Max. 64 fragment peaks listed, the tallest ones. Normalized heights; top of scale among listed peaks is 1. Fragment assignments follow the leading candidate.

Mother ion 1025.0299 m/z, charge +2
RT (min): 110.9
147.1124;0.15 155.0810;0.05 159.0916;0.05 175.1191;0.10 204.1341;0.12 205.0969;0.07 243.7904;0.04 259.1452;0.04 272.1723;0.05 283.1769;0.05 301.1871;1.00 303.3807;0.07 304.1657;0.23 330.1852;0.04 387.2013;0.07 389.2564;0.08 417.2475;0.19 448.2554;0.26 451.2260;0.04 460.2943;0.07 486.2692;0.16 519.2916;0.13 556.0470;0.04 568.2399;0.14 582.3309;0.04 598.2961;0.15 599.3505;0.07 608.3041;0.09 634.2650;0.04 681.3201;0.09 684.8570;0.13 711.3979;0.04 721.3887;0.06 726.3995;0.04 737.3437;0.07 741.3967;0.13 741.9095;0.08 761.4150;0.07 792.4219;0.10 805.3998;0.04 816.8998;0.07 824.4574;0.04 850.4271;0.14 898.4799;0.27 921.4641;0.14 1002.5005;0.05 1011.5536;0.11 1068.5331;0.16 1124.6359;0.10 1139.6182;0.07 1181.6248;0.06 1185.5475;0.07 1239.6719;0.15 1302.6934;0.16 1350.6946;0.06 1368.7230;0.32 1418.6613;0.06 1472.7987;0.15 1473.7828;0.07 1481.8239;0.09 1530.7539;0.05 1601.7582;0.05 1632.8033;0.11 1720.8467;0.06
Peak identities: 147.1124 is y(1), 204.1341 is y(2), 301.1871 is y(3), 448.2554 is y(4), 519.2916 is y(5), 761.4150 is y(7), 898.4799 is y(8), 1011.5536 is y(9), 1124.6359 is y(10), 1239.6719 is y(11), 1368.7230 is y(12), 684.8570 is y(12)++, 1481.8239 is y(13), 741.3967 is y(13)++, 1632.8033 is y(14), 816.8998 is y(14)++, 205.0969 is b(2), 304.1657 is b(3), 417.2475 is b(4), 568.2399 is b(5), 681.3201 is b(6), 1530.7539 is b(13), 1601.7582 is b(14), 283.1769 is y(3)-H2O, 1350.6946 is y(12)-H2O, 389.2564 is a(4), 155.0810 is internal PG, 451.2260 is internal HEIA
Likeliest peptide: FGVIC[+47.9847]LEDLIHEIAFPGK
P(correct): 90%
Lower-ranked matches: none found
Elemental formula: C94H145N21O28S
Calculated mass: 2048.0289 Da
Precursor mass error: +8.0 ppm
Matched intensity: 61%
Cleavages seen: 15 of 17
From protein: Ribosomal protein uL30-like (RPL7L1, Q6DKI1)
Residues: 189-206
Precursor neutral mass: 2048.045 Da

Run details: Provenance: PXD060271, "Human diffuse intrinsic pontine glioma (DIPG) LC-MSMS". Organism: Homo sapiens. Experimental condition: material: cells; extract: anti-Flag immunoprecipitation. Peptides were produced with trypsin as the protease. Note that the data were acquired on Q Exactive HF with HCD fragmentation.